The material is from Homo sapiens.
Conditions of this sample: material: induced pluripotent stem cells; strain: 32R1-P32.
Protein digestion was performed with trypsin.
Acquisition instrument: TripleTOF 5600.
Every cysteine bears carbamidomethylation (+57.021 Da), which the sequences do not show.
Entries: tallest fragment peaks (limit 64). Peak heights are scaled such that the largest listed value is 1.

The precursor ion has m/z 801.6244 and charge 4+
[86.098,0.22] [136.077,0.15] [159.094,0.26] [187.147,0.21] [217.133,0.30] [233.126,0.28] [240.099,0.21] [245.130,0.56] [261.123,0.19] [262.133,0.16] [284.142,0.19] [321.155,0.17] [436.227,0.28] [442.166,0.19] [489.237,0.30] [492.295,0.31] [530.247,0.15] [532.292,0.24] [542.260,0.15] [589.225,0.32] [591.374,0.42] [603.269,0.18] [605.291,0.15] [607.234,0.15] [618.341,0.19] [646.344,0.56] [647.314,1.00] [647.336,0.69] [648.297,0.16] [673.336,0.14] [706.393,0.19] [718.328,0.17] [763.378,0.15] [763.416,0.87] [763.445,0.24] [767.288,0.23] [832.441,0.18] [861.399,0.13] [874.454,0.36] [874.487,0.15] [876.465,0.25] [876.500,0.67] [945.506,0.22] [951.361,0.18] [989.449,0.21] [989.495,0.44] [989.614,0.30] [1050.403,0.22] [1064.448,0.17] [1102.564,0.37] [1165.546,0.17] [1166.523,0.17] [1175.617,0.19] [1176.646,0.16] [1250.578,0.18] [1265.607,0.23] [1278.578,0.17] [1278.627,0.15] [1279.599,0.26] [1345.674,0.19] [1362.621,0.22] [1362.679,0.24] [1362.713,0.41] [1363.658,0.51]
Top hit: EQSDFCPWYTGLPFIPYLDNLPNFNR
Est. probability: 90%
PTMs: only the fixed ones
Monoisotopic mass: 3202.4859 Da
Bonds covered: 10 of 25
Taxon: Homo sapiens
Measured neutral mass: 3202.468 Da
Marked peaks: {"647.336": "y5", "1363.658": "y22-H2O(2+)", "989.495": "y8", "1102.564": "y9", "874.454": "y7", "589.225": "b5-H2O", "489.237": "PYLD internal", "436.227": "y3", "159.094": "imm. W", "1362.679": "y11", "1265.607": "y10", "945.506": "y16(2+)", "1050.403": "b8", "86.098": "imm. L/I", "240.099": "b2-H2O", "1345.674": "y11-NH3", "136.077": "imm. Y", "607.234": "b5", "673.336": "y11-NH3(2+)"}